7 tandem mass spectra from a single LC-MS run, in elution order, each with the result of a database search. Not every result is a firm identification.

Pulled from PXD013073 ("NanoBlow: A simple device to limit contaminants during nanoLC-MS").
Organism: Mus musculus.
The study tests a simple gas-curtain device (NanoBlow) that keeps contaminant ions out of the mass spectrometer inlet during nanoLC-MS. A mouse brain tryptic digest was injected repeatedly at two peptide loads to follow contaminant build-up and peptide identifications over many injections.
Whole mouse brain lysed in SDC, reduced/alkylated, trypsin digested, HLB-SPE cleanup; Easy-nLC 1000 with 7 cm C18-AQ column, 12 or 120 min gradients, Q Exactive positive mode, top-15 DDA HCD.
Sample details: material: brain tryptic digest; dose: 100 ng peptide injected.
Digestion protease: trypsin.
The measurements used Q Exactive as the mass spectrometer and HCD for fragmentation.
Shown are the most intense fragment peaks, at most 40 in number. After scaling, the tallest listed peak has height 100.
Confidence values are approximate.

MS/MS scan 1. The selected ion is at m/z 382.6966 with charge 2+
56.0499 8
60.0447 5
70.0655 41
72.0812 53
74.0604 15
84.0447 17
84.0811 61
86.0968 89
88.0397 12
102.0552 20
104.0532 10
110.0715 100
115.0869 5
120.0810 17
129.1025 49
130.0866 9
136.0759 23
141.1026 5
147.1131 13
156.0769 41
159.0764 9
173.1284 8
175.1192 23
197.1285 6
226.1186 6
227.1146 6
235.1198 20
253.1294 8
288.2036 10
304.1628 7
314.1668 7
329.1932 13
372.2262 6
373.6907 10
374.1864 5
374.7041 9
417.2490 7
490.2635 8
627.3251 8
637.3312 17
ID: HPGVFAH
Probability: 60%
Assigned peaks: 70.0655: imm(P); 72.0812: imm(V); 110.0715: imm(H); 120.0810: imm(F); 156.0769: y1; 227.1146: y2; 235.1198: b2; 314.1668: y6++; 373.6907: p-H2O++; 374.1864: y3; 627.3251: y6

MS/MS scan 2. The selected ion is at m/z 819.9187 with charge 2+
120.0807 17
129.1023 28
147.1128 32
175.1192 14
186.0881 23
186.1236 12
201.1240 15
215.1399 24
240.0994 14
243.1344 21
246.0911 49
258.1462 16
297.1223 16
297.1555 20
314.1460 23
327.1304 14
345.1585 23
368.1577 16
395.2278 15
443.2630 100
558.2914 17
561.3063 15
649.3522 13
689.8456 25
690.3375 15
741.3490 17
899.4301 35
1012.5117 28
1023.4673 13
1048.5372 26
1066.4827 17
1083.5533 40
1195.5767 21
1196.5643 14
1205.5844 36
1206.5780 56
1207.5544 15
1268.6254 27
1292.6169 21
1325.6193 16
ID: LEQGQAID[Dehydrated]DLMPAQK
Probability: 45%
Alternative assignments: LEQGQAIDD[Dehydrated]LMPAQK [45%]
The doubt is over which residue is modified.
Assigned peaks (top candidate): 129.1023: y1-H2O; 147.1128: y1; 215.1399: a2; 243.1344: b2; 258.1462: y2-NH3; 297.1555: int. PAQ; 314.1460: int. QGQ; 443.2630: y4; 689.8456: y13-H2O++; 690.3375: y13-NH3++; 899.4301: y8; 1012.5117: y9; 1083.5533: y10; 1196.5643: b11; 1268.6254: y12

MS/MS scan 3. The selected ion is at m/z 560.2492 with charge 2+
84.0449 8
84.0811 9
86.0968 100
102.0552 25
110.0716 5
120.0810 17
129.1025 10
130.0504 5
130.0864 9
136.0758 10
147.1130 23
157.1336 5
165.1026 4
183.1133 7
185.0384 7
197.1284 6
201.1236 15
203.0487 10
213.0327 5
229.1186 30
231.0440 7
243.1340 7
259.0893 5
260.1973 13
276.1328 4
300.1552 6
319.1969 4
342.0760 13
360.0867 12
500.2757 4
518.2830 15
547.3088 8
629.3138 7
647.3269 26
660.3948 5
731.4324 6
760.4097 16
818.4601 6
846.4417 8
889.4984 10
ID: C[Pyro-carbamidomethyl]SELEEELK
Probability: 75%
Assigned peaks: 84.0449: imm(E-H2O); 84.0811: imm(K-NH3); 86.0968: imm(L/I); 102.0552: imm(E); 129.1025: y1-H2O; 130.0864: y1-NH3; 147.1130: y1; 203.0487: a2; 213.0327: b2-H2O; 231.0440: b2; 243.1340: int. EL; 260.1973: y2; 342.0760: b3-H2O; 360.0867: b3; 500.2757: y4-H2O; 518.2830: y4; 629.3138: y5-H2O; 647.3269: y5; 760.4097: y6

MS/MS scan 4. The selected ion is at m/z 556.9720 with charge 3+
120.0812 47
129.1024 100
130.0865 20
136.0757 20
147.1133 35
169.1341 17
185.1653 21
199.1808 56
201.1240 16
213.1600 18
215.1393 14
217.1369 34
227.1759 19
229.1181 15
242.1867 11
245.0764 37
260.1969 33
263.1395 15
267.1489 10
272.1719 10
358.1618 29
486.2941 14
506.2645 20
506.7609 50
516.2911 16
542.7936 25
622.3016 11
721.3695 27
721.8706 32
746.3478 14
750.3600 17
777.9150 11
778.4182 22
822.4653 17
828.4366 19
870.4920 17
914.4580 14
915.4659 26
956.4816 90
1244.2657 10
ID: ILDEIKPLDDLNNR selected as M+1
Probability: 90%
Assigned peaks: 199.1808: a2; 227.1759: b2; 358.1618: int. LDE; 516.2911: y4; 542.7936: y9++; 721.3695: y12++; 721.8706: y12++ 13C; 746.3478: y6; 777.9150: y13++; 778.4182: y13++ 13C; 956.4816: y8

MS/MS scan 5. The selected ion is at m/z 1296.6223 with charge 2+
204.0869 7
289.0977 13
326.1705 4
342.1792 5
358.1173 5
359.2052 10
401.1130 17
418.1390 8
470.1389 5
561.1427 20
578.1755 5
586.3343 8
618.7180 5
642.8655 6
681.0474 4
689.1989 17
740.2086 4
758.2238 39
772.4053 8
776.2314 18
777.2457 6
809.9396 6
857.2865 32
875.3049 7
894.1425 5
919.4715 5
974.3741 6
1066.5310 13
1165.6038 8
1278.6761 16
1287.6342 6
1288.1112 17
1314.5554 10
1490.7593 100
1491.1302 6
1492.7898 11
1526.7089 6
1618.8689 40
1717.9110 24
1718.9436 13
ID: no peptide assigned

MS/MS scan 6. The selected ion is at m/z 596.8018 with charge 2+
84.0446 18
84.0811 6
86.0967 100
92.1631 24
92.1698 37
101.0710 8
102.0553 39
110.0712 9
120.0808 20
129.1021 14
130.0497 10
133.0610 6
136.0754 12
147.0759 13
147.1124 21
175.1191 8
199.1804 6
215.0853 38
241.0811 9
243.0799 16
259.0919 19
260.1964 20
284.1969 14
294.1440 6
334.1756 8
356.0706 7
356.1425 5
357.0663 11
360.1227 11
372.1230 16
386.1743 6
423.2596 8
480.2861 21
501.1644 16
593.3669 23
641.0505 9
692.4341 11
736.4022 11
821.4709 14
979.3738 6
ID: C[Pyro-carbamidomethyl]VEEVLGYLK
Probability: 75%
Assigned peaks: 84.0446: imm(E-H2O); 84.0811: imm(K-NH3); 86.0967: imm(L/I); 102.0553: imm(E); 129.1021: y1-H2O; 136.0754: imm(Y); 147.1124: y1; 215.0853: a2; 241.0811: int. EE-H2O; 243.0799: b2; 259.0919: int. EE; 260.1964: y2; 334.1756: int. LGY; 372.1230: b3; 423.2596: y3; 480.2861: y4; 501.1644: b4; 593.3669: y5; 692.4341: y6; 821.4709: y7

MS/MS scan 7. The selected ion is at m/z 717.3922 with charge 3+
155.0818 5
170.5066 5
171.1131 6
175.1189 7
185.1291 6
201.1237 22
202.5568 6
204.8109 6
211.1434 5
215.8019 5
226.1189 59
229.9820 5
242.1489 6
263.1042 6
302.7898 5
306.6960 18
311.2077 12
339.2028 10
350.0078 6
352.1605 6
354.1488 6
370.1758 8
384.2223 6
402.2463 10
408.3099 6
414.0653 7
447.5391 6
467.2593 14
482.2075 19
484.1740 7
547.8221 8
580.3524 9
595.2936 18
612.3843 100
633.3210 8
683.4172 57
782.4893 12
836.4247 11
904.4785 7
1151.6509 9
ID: C[Pyro-carbamidomethyl]LPQIQLYGPTNVAPIINR
Probability: 70%
Assigned peaks: 155.0818: int. GP; 171.1131: int. VA; 175.1189: y1; 211.1434: int. LP; 226.1189: int. PQ; 242.1489: int. QI; 306.6960: y5++; 339.2028: int. LPQ; 354.1488: b3; 402.2463: y3; 467.2593: int. PQIQ; 482.2075: b4; 547.8221: y10++; 595.2936: b5; 612.3843: y5; 683.4172: y6; 782.4893: y7; 836.4247: b7; 1151.6509: y11